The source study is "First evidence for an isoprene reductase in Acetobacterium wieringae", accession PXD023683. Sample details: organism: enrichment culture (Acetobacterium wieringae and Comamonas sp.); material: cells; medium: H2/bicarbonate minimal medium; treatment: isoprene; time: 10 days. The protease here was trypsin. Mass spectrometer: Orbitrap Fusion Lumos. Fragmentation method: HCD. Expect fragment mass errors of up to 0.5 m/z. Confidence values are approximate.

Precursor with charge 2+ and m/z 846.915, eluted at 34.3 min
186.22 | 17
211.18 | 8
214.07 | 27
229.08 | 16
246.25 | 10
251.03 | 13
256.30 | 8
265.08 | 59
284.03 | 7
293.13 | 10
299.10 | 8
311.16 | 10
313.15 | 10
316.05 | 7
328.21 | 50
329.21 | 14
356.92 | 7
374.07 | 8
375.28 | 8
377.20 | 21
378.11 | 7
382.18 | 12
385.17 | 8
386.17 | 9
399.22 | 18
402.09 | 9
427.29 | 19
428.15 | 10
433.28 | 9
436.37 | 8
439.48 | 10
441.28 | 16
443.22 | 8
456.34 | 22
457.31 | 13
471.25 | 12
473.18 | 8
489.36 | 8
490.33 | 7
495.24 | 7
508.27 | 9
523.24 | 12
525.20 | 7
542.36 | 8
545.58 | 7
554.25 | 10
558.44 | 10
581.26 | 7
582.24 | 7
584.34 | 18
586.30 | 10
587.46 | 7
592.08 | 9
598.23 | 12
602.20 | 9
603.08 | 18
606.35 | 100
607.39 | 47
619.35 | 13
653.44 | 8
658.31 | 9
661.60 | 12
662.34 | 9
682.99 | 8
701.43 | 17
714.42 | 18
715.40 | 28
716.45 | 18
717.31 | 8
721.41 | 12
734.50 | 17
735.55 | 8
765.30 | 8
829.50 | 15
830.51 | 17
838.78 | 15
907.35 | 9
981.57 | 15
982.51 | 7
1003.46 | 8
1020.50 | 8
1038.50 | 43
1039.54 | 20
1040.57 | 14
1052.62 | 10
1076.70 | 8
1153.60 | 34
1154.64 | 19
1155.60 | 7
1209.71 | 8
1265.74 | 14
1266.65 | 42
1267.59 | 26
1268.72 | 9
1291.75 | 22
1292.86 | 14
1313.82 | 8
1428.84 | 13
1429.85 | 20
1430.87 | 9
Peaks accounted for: 186.22 is a(2)+, 214.07 is b(2)+, 311.16 is b(3)-NH3+, 328.21 is b(3)+, 399.22 is a(4)+, 427.29 is b(4)+, 523.24 is b(5)-NH3+, 606.35 is y(5)+, 607.39 is y(5)+ isotope, 721.41 is y(6)+, 981.57 is y(8)+, 982.51 is y(8)+ isotope, 1020.50 is y(9)-H2O+, 1038.50 is y(9)+, 1039.54 is y(9)+ isotope, 1153.60 is y(10)+, 1154.64 is y(10)+ isotope, 1266.65 is y(11)+, 1267.59 is y(11)+ isotope
Shortlist:
1) VNNVLDGPYDPSQFK (confidence 99%)
Formula: C76H113N19O25
Matched intensity: 36%
Bonds covered: 8 of 14